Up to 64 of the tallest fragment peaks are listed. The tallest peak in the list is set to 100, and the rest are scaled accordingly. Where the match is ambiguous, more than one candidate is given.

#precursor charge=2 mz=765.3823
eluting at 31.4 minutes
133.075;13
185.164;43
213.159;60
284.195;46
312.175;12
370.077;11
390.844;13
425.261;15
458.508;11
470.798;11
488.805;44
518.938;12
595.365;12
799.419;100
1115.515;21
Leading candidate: VLAMSNDPNYLHR [0.99]
PTMs: none
Matched intensity: 70%
Backbone bonds with an ion: 6 of 12
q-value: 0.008
Assignments:
y6: 799.419
b2: 213.159
b3: 284.195
a2: 185.164
y9: 1115.515
y3: 425.261
y2: 312.175

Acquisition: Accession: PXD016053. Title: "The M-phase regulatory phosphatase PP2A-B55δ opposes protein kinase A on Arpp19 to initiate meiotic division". Species sampled: Xenopus laevis. Proteolytic enzyme: trypsin. Spectrometer: Q Exactive Plus.